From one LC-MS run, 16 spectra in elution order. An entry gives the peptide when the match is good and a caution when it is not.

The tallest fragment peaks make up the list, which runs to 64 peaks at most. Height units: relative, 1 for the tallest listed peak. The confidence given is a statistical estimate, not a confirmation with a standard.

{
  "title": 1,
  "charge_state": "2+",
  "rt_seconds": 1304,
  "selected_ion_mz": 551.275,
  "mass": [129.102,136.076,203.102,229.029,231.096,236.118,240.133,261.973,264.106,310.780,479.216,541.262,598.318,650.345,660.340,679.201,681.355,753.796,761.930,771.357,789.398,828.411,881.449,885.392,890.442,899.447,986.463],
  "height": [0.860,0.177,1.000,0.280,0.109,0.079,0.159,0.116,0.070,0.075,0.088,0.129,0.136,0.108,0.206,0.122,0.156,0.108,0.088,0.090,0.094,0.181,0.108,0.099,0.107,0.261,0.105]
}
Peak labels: 203.10 is y2, 899.45 is b9, 828.41 is b8, 881.45 is b9-H2O, 771.36 is y8
Likeliest peptide: KTTESSPPAPS, 90% / KETPAATEAPS, 5%
Matched intensity: 32% | Organism: Homo sapiens | Precursor neutral mass: 1100.535 Da | Order not shown by the fragments: K1-T3, E4-P8, P10-S11

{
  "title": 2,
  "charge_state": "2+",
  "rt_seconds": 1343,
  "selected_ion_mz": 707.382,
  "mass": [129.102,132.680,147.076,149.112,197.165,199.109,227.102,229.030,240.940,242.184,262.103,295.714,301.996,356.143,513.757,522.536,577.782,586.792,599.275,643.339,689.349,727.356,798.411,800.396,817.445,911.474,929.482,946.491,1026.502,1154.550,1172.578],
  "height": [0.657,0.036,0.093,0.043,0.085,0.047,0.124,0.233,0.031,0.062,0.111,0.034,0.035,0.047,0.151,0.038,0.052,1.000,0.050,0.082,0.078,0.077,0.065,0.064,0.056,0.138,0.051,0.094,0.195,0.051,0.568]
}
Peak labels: 586.79 is y10²⁺, 1172.58 is y10, 227.10 is int PE, 262.10 is y2, 946.49 is y8, 147.08 is y1, 643.34 is y11²⁺, 689.35 is y6, 727.36 is int PEEKDK, 242.18 is b2, 817.45 is y7, 577.78 is y10-H2O²⁺, 1154.55 is y10-H2O, 199.11 is int PE-CO, 356.14 is int PEE
Likeliest peptide: KIPEEKDKALDQ, 99%
Matched intensity: 57% | Organism: Homo sapiens | Precursor neutral mass: 1412.749 Da | Order not shown by the fragments: P3-E4, D7-L10

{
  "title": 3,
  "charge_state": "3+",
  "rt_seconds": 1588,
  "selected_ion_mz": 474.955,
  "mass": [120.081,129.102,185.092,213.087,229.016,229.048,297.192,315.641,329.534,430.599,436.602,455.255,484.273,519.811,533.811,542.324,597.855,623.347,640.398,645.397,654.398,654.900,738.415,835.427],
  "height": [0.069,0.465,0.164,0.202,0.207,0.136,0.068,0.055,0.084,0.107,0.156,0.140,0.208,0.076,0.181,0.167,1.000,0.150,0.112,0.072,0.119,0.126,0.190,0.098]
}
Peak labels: 597.86 is b11²⁺, 484.27 is b9²⁺, 533.81 is b10²⁺, 654.90 is b12²⁺+i, 654.40 is b12²⁺, 645.40 is b12-H2O²⁺
Likeliest peptide: KRGRPAATEVKIP, 90%
Matched intensity: 39% | Organism: Homo sapiens | Precursor neutral mass: 1421.843 Da | Order not shown by the fragments: K1-E9

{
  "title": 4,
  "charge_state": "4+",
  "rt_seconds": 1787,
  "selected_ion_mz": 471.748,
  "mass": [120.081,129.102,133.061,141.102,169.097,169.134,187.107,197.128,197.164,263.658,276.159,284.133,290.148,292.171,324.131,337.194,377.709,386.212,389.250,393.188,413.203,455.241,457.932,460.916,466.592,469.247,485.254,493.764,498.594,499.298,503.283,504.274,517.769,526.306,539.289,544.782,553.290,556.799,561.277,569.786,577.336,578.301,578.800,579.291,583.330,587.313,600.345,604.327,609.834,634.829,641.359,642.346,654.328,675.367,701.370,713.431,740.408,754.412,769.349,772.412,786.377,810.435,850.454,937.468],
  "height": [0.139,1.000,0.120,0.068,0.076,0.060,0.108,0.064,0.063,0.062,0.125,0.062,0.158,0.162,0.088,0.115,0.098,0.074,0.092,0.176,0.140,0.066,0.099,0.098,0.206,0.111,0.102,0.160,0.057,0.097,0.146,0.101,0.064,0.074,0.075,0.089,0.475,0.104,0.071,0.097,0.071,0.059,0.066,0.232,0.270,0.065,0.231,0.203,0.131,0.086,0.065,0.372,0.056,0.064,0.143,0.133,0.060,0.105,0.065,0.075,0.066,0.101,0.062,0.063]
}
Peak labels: 553.29 is b10²⁺, 579.29 is y6, 393.19 is y4-H2O, 290.15 is y6²⁺, 609.83 is b11²⁺, 469.25 is b8²⁺, 187.11 is y2, 544.78 is b10-NH3²⁺, 169.10 is y2-H2O, 561.28 is y6-H2O, 517.77 is b9²⁺, 850.45 is b7
Likeliest peptide: KSQQQLHSPALSPAHSPA, 90%
Matched intensity: 21% | Organism: Homo sapiens | Precursor neutral mass: 1882.963 Da | Order not shown by the fragments: K1-H7, P13-S16, P17-A18

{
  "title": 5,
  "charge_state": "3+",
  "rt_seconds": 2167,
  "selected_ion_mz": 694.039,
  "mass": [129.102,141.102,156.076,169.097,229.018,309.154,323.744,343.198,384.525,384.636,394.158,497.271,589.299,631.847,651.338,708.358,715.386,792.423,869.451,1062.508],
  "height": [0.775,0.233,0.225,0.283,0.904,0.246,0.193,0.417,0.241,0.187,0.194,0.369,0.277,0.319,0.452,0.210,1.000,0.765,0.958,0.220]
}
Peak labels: 715.39 is b14²⁺, 869.45 is b18²⁺, 792.42 is b16²⁺, 651.34 is y8, 343.20 is y4, 497.27 is y6, 169.10 is int AP, 309.15 is int PGPG, 141.10 is int AP-CO
Likeliest peptide: KAPQQGRAPQAQPAPGPGPAGV, 60%
Precursor neutral mass: 2079.095 Da

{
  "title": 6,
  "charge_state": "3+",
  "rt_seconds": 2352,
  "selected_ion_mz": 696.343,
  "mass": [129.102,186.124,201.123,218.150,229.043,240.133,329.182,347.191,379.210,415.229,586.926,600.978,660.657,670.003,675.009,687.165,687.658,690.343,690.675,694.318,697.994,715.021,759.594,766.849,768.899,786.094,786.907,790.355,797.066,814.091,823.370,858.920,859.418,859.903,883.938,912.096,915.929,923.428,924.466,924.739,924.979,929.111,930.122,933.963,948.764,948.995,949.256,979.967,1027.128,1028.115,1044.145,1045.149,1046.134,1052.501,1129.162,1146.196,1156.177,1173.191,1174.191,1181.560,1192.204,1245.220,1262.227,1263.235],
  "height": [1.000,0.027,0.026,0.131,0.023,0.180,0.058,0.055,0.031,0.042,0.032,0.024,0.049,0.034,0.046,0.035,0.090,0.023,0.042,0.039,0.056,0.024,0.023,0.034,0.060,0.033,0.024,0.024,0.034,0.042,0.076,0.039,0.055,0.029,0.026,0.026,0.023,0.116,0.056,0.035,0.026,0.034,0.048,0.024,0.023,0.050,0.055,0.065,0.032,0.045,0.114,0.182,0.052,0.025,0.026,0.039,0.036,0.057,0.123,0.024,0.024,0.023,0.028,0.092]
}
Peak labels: 240.13 is b2-NH3, 823.37 is y7, 979.97 is y17²⁺, 690.68 is p-NH3³⁺, 694.32 is y6, 379.21 is y3, 883.94 is y16-CH4SO²⁺, 1052.50 is y9, 1181.56 is y10, 915.93 is y16²⁺, 690.34 is p-H2O³⁺
Likeliest peptide: KQIM(ox)GGFKETKEAEDGFR, 90%
Matched intensity: 14% | Organism: Homo sapiens | Precursor neutral mass: 2086.007 Da | Order not shown by the fragments: I3-K8, T10-K11, A13-D15, G16-R18

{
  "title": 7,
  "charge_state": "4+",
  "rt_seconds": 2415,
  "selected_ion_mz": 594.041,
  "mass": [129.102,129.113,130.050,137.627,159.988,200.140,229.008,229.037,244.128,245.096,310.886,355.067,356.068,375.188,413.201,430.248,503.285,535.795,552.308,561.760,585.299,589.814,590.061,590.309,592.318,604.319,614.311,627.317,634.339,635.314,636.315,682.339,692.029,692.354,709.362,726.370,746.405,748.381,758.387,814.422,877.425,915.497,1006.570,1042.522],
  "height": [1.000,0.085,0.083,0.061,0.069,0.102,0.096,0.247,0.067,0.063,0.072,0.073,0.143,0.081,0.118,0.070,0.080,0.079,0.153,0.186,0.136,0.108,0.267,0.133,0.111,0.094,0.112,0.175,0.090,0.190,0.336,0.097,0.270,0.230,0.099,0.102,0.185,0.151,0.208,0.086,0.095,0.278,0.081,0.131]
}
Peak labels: 129.10 is b2²⁺, 748.38 is y7, 1042.52 is b10, 877.43 is y8, 814.42 is b7, 244.13 is y2-NH3
Likeliest peptide: KKAIEDEGGNPDEIEITSEGNK, 60%
Precursor neutral mass: 2372.135 Da

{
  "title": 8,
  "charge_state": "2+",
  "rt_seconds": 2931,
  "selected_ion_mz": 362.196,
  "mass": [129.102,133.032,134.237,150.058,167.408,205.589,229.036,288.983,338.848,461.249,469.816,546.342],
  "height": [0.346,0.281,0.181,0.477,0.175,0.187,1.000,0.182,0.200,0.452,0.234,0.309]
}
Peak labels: 150.06 is y1, 461.25 is b5
Likeliest peptide: KAGGFLM, 90%
Matched intensity: 23% | Organism: Homo sapiens | Precursor neutral mass: 722.377 Da | Order not shown by the fragments: K1-F5

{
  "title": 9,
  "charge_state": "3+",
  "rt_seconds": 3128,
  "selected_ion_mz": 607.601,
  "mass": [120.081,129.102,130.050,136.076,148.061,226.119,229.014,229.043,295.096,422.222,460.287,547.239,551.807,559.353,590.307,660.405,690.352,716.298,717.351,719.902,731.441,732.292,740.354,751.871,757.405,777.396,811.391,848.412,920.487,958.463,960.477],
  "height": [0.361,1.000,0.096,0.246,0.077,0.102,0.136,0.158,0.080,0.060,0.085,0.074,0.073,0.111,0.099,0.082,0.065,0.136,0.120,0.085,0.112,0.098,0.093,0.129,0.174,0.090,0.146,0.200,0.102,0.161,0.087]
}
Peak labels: 120.08 is imm(F), 958.46 is b9, 811.39 is b8, 716.30 is y7, 740.35 is b7
Likeliest peptide: KAPQEADAFM(ox)GVESGHM, 75% / KAPQEADAFMGVESGHM(ox), 15%
Organism: Homo sapiens | Precursor neutral mass: 1819.781 Da

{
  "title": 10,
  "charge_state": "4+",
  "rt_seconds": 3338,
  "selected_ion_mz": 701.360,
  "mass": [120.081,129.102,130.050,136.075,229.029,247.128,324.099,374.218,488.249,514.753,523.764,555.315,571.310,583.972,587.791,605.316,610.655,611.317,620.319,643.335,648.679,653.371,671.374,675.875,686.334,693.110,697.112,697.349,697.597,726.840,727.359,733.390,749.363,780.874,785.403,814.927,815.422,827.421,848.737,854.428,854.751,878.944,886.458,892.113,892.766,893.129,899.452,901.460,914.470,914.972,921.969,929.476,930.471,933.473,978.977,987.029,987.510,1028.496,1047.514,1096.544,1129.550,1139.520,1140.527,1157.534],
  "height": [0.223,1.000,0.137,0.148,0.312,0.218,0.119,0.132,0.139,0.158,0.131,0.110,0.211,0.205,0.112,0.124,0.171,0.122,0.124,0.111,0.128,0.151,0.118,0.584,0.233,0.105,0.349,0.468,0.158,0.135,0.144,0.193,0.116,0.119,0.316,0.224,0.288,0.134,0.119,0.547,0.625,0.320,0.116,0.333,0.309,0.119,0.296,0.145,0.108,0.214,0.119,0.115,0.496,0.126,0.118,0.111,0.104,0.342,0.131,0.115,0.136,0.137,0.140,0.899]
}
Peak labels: 129.10 is y1-H2O, 675.88 is y13²⁺, 854.43 is y24³⁺, 697.11 is p-NH3⁴⁺, 1028.50 is b9-H2O, 892.11 is y25³⁺, 878.94 is y17²⁺, 815.42 is y15²⁺+i, 814.93 is y15²⁺, 120.08 is imm(F), 914.97 is y18²⁺+i, 733.39 is y14²⁺, 514.75 is b9-H2O²⁺, 136.08 is imm(Y), 488.25 is b8²⁺, 1129.55 is y22²⁺, 726.84 is b13²⁺, 523.76 is b9²⁺, 978.98 is y19²⁺, 587.79 is b11²⁺, 914.47 is y18²⁺
Likeliest peptide: KIFRDGEEAGAYDGPRTADGIVSHLK, 90%
Matched intensity: 41% | Organism: Homo sapiens | Precursor neutral mass: 2801.411 Da | Order not shown by the fragments: F3-R4, D5-E7, G10-A11, G14-K26
Looks chimeric with: KEAELDVNEELD [z=2] - 247.13 is y2, 571.31 is b5, 686.33 is b6, 785.40 is b7, 1157.53 is b10

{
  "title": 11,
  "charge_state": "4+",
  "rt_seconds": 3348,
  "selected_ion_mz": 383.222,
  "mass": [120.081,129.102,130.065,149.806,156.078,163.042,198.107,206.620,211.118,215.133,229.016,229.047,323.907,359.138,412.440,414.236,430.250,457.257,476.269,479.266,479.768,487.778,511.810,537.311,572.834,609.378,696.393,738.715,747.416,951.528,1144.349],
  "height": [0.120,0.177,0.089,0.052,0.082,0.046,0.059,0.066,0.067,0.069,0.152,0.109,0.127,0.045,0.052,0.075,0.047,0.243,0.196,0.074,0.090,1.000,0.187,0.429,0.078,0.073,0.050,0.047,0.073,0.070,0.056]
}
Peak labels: 487.78 is y8²⁺, 537.31 is y9²⁺, 457.26 is b4, 120.08 is imm(F), 479.77 is y8-NH3²⁺+i, 572.83 is y10²⁺, 479.27 is y8-NH3²⁺, 747.42 is y6
Likeliest peptide: KAWAVARLSQRFP, 90%
Matched intensity: 51% | Organism: Homo sapiens | Precursor neutral mass: 1528.859 Da | Order not shown by the fragments: K1-W3, A6-R7, L8-P13

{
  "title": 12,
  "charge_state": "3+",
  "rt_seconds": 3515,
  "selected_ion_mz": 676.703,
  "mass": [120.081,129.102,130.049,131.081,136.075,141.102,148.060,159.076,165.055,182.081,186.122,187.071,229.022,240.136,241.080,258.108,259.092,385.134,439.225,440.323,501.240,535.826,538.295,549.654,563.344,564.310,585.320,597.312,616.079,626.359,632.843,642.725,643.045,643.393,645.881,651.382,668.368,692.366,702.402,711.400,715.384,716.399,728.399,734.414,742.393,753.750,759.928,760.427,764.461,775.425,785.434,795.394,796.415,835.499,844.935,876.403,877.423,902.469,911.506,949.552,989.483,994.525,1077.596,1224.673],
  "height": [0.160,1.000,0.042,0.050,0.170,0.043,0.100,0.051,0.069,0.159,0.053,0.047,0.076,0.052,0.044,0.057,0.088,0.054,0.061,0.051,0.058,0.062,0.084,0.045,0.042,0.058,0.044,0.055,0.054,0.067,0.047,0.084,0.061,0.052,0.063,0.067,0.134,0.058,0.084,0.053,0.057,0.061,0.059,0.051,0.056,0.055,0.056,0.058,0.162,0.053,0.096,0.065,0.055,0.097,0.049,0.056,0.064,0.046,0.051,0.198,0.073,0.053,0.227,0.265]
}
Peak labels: 148.06 is y1, 785.43 is b7, 259.09 is y2-NH3, 258.11 is y2-H2O, 440.32 is b4, 130.05 is y1-H2O, 563.34 is b10²⁺
Likeliest peptide: KVLVEDTKVLVQNAAGSQE, 60%
Precursor neutral mass: 2027.087 Da
Looks chimeric with: KFQNALLVRYT [z=2] - 538.30 is y4, 651.38 is y5, 764.46 is y6, 835.50 is y7, 949.55 is y8, 1224.67 is y10

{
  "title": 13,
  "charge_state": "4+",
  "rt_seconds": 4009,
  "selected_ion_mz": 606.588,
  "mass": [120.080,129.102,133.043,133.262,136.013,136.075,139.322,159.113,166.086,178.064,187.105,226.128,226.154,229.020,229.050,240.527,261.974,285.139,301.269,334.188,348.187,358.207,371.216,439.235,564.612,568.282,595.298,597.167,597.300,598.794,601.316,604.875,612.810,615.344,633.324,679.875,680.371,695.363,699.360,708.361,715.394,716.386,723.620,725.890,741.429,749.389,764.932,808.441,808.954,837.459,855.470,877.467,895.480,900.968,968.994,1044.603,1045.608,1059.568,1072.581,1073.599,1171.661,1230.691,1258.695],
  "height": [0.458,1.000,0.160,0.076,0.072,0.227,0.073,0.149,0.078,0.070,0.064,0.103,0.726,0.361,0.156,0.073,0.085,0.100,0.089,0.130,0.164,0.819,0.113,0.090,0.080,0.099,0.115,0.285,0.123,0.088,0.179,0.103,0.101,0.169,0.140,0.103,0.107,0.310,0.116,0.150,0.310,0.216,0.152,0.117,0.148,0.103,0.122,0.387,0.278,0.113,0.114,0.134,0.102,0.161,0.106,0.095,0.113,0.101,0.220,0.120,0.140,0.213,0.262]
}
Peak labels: 358.21 is y3, 120.08 is imm(F), 808.44 is b7, 695.36 is b6, 715.39 is y13²⁺, 716.39 is b13-H2O²⁺, 615.34 is y6, 348.19 is b6²⁺, 133.04 is imm(C(cam)), 877.47 is b8-H2O, 764.93 is y14²⁺, 855.47 is b15²⁺, 680.37 is y12²⁺+i, 679.88 is y12²⁺, 895.48 is b8, 439.24 is b8-H2O²⁺
Likeliest peptide: KHLGVC(cam)ISVANNRLFVGSIPKN, 90%
Matched intensity: 33% | Organism: Homo sapiens | Precursor neutral mass: 2422.323 Da | Order not shown by the fragments: K1-C6, N11-F15, G17-I19, P20-N22

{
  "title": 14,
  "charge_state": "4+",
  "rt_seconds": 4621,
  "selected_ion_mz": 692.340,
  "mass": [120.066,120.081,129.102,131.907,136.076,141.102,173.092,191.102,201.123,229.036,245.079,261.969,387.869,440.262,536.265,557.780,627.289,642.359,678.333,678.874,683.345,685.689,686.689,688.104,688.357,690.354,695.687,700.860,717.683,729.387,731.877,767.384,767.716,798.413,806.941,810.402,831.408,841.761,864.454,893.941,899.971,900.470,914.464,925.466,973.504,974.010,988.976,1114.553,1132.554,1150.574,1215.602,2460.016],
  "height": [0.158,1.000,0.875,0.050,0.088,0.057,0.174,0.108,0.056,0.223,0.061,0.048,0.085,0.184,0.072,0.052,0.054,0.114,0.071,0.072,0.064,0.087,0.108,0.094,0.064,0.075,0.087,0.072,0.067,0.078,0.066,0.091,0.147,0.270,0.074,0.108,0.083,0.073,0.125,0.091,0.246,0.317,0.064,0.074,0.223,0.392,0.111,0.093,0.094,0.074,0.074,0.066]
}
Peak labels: 120.08 is imm(F), 173.09 is y2-H2O, 120.07 is y1, 767.72 is b20³⁺+i, 191.10 is y2, 810.40 is b21³⁺, 1114.55 is b9, 893.94 is b15²⁺, 767.38 is b20³⁺, 1150.57 is b20²⁺, 557.78 is b9²⁺
Likeliest peptide: KHEDFEKSLSAQEEKITALDEFAT, 90%
Matched intensity: 28% | Organism: Homo sapiens | Precursor neutral mass: 2765.331 Da | Order not shown by the fragments: K1-L9, S10-K15, I16-D20

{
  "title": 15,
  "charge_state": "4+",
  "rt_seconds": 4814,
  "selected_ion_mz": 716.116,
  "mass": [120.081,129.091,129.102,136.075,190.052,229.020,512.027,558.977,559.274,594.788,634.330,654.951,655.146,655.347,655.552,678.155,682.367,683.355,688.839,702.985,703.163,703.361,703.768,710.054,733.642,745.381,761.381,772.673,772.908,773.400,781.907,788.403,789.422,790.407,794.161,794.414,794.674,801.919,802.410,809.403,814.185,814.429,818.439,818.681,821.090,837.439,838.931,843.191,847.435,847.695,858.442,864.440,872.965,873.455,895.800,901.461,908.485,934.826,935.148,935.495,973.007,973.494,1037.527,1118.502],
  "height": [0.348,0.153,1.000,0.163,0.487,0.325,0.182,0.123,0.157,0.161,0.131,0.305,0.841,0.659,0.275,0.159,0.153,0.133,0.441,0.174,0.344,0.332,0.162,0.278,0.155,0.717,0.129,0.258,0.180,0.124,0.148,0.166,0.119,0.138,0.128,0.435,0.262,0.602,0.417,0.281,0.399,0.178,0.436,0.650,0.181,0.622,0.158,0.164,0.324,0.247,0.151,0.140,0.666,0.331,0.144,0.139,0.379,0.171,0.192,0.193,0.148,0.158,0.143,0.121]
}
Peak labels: 129.10 is b2²⁺, 745.38 is y12²⁺, 872.97 is y15²⁺, 837.44 is y14²⁺, 801.92 is y13²⁺, 688.84 is y11²⁺, 908.49 is y16²⁺, 120.08 is imm(F), 809.40 is y6, 788.40 is b7, 594.79 is b11²⁺, 559.27 is b10²⁺, 973.01 is y17²⁺, 1037.53 is y18²⁺, 864.44 is y15-NH3²⁺
Likeliest peptide: KKSESEVEEAAAIIAQRPDNPREFF, 90%
Matched intensity: 33% | Organism: Homo sapiens | Precursor neutral mass: 2860.435 Da | Order not shown by the fragments: S3-V7, A15-D19, N20-F25

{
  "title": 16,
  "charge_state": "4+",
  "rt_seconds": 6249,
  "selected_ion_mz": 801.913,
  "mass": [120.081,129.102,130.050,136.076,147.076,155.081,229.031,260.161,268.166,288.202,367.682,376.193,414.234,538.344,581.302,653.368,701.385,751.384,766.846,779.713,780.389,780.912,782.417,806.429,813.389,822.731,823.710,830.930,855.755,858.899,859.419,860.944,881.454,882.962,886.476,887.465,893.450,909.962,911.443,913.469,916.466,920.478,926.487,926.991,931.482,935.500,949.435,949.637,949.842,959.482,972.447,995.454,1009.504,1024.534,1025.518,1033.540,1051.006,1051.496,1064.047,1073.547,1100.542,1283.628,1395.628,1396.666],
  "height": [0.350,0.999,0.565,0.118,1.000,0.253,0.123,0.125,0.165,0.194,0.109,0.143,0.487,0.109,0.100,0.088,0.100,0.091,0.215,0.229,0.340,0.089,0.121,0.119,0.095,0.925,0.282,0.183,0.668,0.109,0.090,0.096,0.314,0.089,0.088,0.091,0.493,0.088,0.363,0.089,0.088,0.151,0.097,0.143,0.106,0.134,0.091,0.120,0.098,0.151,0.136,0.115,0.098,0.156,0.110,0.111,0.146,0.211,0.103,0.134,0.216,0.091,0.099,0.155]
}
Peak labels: 147.08 is y1, 822.73 is b23³⁺, 855.76 is b24³⁺, 130.05 is y1-NH3, 893.45 is b25³⁺, 414.23 is y4, 120.08 is imm(F), 155.08 is int PG, 779.71 is b22³⁺, 1100.54 is b21²⁺, 766.85 is b14²⁺, 268.17 is int LPG, 1051.01 is b20²⁺, 260.16 is y2, 995.45 is b9, 858.90 is b16²⁺, 1395.63 is b13
Likeliest peptide: KSQSSNDTFPTAMHIAAAIEVHEVLLPGLQ, 90%
Matched intensity: 46% | Organism: Homo sapiens | Precursor neutral mass: 3203.623 Da | Order not shown by the fragments: K1-F9, P10-M13, I15-A16, A17-E20, P27-G28

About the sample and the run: Species of origin: Homo sapiens. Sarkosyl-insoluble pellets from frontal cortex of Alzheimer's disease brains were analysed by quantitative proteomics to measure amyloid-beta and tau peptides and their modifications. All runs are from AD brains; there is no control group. Sample conditions: material: frontal cortex; clinical group: Alzheimer's disease. The digestion used Lys-N. Spectra from Orbitrap Eclipse, fragmentation method HCD.